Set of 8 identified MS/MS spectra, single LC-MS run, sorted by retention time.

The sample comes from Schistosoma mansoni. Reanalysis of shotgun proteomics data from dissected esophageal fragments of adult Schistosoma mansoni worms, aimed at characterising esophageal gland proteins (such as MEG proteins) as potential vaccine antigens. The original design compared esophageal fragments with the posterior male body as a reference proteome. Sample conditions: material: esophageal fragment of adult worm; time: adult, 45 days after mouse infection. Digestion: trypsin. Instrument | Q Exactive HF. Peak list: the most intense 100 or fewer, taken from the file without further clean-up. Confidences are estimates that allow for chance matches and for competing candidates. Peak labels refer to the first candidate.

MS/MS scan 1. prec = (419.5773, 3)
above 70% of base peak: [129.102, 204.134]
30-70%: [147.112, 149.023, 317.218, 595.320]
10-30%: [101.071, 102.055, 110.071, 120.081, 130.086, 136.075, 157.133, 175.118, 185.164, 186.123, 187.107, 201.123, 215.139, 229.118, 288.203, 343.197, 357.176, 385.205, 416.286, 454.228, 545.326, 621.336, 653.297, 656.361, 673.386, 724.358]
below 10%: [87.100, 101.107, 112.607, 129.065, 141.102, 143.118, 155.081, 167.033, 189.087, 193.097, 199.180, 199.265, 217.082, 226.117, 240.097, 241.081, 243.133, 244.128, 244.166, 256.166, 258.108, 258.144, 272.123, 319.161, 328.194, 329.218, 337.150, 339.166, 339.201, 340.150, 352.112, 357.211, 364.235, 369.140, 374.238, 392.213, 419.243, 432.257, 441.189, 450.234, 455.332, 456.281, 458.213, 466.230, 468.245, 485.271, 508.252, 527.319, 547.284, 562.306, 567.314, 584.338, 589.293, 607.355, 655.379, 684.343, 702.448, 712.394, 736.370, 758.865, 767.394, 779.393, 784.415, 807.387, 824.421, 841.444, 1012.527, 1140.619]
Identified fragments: 147.112 [y1] | 204.134 [y2] | 317.218 [y3] | 416.286 [y4] | 545.326 [y5] | 673.386 [y6] | 343.197 [b3] | 456.281 [b4] | 584.338 [b5] | 712.394 [b6] | 841.444 [b7] | 129.102 [y1-H2O] | 130.086 [y1-NH3] | 186.123 [y2-H2O] | 187.107 [y2-NH3] | 527.319 [y5-H2O] | 655.379 [y6-H2O] | 656.361 [y6-NH3] | 328.194 [y6-H2O++] | 784.415 [y7-NH3] | 1012.527 [y9-NH3] | 1140.619 [y10-NH3] | 567.314 [b5-NH3] | 824.421 [b7-NH3] | 357.176 [DLQ internal] | 357.211 [KDL internal] | 485.271 [KDLQ internal] | 101.071 [imm(Q)] | 101.107 [imm(K)] | 102.055 [imm(E)]
Putative IDs: {"VKDLQQEVIGK": 0.99}
Mods: none | Theoretical neutral mass: 1255.7136 Da | Mass error: -2.8 ppm | Cleavages seen: 8 of 10

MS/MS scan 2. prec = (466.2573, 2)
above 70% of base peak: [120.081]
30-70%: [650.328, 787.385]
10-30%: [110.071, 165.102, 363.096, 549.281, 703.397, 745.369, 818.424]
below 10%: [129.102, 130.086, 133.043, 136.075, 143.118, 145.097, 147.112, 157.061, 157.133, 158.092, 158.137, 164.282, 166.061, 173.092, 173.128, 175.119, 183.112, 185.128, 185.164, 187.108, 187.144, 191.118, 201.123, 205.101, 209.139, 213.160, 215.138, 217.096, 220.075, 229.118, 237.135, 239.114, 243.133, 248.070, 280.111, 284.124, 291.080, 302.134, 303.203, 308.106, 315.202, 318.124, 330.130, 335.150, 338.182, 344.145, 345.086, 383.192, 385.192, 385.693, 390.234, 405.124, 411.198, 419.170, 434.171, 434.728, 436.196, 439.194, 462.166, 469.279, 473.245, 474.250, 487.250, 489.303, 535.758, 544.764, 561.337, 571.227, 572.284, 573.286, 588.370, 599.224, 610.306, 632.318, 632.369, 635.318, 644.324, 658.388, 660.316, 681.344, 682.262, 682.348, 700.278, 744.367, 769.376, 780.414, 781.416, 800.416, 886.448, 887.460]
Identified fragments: 147.112 [y1] | 303.203 [y3] | 390.234 [y4] | 489.303 [y5] | 588.370 [y6] | 703.397 [y7] | 818.424 [y8] | 229.118 [b2] | 344.145 [b3] | 129.102 [y1-H2O] | 130.086 [y1-NH3] | 187.108 [y4-NH3++] | 800.416 [y8-H2O] | 201.123 [a2]
Putative IDs: {"IDDVVSGVK": 0.90}
Mods: none | Theoretical neutral mass: 930.5022 Da | Mass error: -2.3 ppm | Cleavages seen: 7 of 8
Another precursor seems to contribute: FC[+57.0215]SDVHTLTC[+57.0215]R, 3+, precursor 465.88. Ions: 175.119 [y1] | 308.106 [b2] | 335.150 [y2] | 436.196 [y3] | 549.281 [y4] | 650.328 [y5] | 787.385 [y6]

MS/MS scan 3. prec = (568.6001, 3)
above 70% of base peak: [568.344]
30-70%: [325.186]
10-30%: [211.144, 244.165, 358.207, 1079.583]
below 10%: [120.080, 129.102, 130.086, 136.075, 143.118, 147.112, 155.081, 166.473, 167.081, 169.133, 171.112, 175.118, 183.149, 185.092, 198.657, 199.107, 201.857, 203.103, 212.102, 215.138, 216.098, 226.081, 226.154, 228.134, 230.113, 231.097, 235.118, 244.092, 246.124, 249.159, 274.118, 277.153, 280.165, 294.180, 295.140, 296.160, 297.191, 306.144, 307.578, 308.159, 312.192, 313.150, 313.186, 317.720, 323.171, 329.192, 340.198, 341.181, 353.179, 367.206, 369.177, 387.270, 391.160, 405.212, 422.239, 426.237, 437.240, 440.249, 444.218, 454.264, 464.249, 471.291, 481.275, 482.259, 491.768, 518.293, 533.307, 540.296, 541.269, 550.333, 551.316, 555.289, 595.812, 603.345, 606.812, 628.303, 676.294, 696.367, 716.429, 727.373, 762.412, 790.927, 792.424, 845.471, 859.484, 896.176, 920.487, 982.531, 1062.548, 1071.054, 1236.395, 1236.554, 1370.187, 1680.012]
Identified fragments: 175.118 [y1] | 329.192 [y3] | 444.218 [y4] | 541.269 [y5] | 628.303 [y6] | 727.373 [y7] | 244.092 [b2] | 391.160 [b3] | 306.144 [y6-NH3++] | 226.081 [b2-H2O] | 216.098 [a2] | 120.080 [imm(F)]
Putative IDs: {"QDFLTENEVSPDGPR": 0.90}
Mods: none | Theoretical neutral mass: 1702.7798 Da | Mass error: -0.8 ppm | Cleavages seen: 8 of 14
Another precursor seems to contribute: TPLPSQPHELSEVLR, 3+, precursor 568.31. Ions: 199.107 [b2] | 312.192 [b3] | 387.270 [y3] | 603.345 [y5] | 716.429 [y6] | 845.471 [y7] | 982.531 [y8] | 1079.583 [y9]

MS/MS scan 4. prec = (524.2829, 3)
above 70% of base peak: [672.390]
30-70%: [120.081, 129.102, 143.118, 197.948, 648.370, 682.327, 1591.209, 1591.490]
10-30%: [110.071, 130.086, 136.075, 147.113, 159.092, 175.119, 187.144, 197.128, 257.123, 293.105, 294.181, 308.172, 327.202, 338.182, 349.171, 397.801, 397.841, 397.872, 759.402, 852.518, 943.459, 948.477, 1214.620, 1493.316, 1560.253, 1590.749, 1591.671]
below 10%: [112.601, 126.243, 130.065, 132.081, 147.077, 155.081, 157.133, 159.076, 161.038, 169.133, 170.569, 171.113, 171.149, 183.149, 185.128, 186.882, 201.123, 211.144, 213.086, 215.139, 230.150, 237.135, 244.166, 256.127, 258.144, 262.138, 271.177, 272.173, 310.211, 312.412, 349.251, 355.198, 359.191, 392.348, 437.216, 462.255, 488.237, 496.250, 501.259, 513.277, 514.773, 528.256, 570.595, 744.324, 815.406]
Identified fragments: 147.113 [y1] | 294.181 [y2] | 197.128 [y3++] | 648.370 [y6] | 237.135 [b2] | 308.172 [b3] | 528.256 [b5] | 682.327 [b7] | 129.102 [y1-H2O] | 130.086 [y1-NH3] | 759.402 [y7-NH3] | 256.127 [PTG internal] | 258.144 [TGV internal] | 355.198 [PTGV internal] | 110.071 [imm(H)] | 120.081 [imm(F)] | 136.075 [imm(Y)]
Putative IDs: {"VHAYGPGLQPTGVFK": 0.99}
Mods: none | Theoretical neutral mass: 1569.8304 Da | Mass error: -2.2 ppm | Cleavages seen: 8 of 14

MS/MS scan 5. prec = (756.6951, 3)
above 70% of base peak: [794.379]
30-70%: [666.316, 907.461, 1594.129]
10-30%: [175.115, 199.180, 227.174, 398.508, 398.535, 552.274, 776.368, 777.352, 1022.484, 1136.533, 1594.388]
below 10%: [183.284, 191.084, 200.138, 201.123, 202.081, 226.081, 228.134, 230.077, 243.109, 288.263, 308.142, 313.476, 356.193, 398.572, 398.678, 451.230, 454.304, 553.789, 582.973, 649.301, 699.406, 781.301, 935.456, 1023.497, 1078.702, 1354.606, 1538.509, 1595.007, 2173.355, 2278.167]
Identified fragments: 175.115 [y1] | 451.230 [y3] | 552.274 [y4] | 666.316 [y5] | 794.379 [y6] | 907.461 [y7] | 1022.484 [y8] | 1136.533 [y9] | 1354.606 [y11] | 227.174 [b2] | 454.304 [b4] | 649.301 [y5-NH3] | 776.368 [y6-H2O] | 777.352 [y6-NH3] | 199.180 [a2] | 200.138 [LN-CO internal] | 202.081 [SN internal] | 228.134 [LN internal] | 230.077 [ND internal] | 243.109 [NQ internal] | 356.193 [LNQ internal] | 1023.497 [y8 iso1]
Putative IDs: {"IILNQSNMSMNDIQNTFER": 0.99}
Mods: none | Theoretical neutral mass: 2267.0675 Da | Mass error: -1.8 ppm | Cleavages seen: 11 of 18

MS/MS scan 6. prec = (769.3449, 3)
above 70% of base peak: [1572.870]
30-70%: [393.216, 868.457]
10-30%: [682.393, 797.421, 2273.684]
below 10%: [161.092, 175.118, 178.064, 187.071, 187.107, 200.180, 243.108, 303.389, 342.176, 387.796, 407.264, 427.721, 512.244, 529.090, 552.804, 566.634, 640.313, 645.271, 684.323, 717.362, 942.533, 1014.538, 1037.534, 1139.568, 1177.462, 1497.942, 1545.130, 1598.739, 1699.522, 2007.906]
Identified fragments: 407.264 [y3] | 682.393 [y5] | 797.421 [y6] | 868.457 [y7] | 1139.568 [y10] | 342.176 [b3] | 512.244 [b5-H2O]
Putative IDs: {"VNQSTVMC[+57.0215]C[+57.0215]SGDVADFQFLK": 0.90}
Mods: carbamidomethylation on C8 and carbamidomethylation on C9 | Theoretical neutral mass: 2305.0177 Da | Mass error: -2.1 ppm | Cleavages seen: 6 of 19

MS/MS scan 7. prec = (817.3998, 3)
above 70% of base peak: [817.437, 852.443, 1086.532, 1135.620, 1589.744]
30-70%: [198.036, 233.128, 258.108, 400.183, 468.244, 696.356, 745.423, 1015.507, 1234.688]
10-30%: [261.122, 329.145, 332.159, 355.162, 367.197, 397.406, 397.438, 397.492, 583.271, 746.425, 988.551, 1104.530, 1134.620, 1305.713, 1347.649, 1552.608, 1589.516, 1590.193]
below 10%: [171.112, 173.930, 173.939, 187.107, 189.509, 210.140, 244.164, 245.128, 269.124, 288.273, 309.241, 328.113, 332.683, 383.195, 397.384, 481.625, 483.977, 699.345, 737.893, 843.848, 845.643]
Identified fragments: 367.197 [y3] | 468.244 [y4] | 583.271 [y5] | 696.356 [y6] | 852.443 [y8] | 1015.507 [y9] | 1104.530 [b12] | 699.345 [b7-H2O] | 171.112 [a2] | 269.124 [PGN internal] | 329.145 [SGSP internal] | 332.159 [PYA internal]
Putative IDs: {"TPGNLFSVGSGSPYAYGVLDTGYK": 0.90}
Mods: none | Theoretical neutral mass: 2449.1802 Da | Mass error: -1.1 ppm | Cleavages seen: 7 of 23

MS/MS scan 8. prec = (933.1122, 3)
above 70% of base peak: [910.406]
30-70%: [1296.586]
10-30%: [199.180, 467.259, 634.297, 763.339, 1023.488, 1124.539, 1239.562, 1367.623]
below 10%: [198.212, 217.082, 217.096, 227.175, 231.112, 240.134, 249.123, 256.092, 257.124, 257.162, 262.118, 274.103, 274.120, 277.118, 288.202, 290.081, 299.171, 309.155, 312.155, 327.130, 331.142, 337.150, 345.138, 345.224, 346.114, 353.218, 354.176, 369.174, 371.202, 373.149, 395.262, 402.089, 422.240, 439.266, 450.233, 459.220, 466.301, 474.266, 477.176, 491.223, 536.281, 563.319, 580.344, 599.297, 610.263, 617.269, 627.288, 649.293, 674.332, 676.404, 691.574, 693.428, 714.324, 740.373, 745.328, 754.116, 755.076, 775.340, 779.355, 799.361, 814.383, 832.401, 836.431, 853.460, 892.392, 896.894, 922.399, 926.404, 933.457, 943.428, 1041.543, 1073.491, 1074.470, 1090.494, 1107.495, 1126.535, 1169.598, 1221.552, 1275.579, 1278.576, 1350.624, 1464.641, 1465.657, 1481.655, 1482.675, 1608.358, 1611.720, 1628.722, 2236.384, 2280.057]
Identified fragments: 288.202 [y2] | 345.224 [y3] | 474.266 [y4] | 634.297 [y5] | 763.339 [y6] | 910.406 [y7] | 1023.488 [y8] | 1124.539 [y9] | 1239.562 [y10] | 1296.586 [y11] | 1367.623 [y12] | 1481.655 [y13] | 1628.722 [y14] | 227.175 [b2] | 395.262 [b4] | 466.301 [b5] | 580.344 [b6] | 693.428 [b7] | 853.460 [b8] | 1041.543 [b10] | 1169.598 [b11] | 617.269 [y5-NH3] | 745.328 [y6-H2O] | 892.392 [y7-H2O] | 1221.552 [y10-H2O] | 1278.576 [y11-H2O] | 1464.641 [y13-NH3] | 1611.720 [y14-NH3] | 563.319 [b6-NH3] | 676.404 [b7-NH3] | 836.431 [b8-NH3] | 199.180 [a2] | 217.082 [DT internal] | 240.134 [PAA internal] | 249.123 [FE-CO internal] | 256.092 [GDT-H2O internal] | 257.124 [AAN internal] | 262.118 [FN internal] | 274.103 [GDT internal] | 274.120 [LC[+57.0215] internal] | 277.118 [FE internal] | 290.081 [EC[+57.0215] internal] | 299.171 [ANL internal] | 345.138 [AGDT internal] | 353.218 [LPAA internal] | 354.176 [PAAN internal] | 467.259 [PAANL internal] | 477.176 [C[+57.0215]STQ internal] | 491.223 [TQFN internal] | 627.288 [PAANLC[+57.0215] internal] | 1465.657 [y13-NH3 iso1]
Putative IDs: {"LLPAANLC[+57.0215]STQFNAGDTIFEC[+57.0215]EGLR": 0.99}
Mods: carbamidomethylation on C8 and carbamidomethylation on C21 | Theoretical neutral mass: 2796.3211 Da | Mass error: -2.3 ppm | Cleavages seen: 20 of 24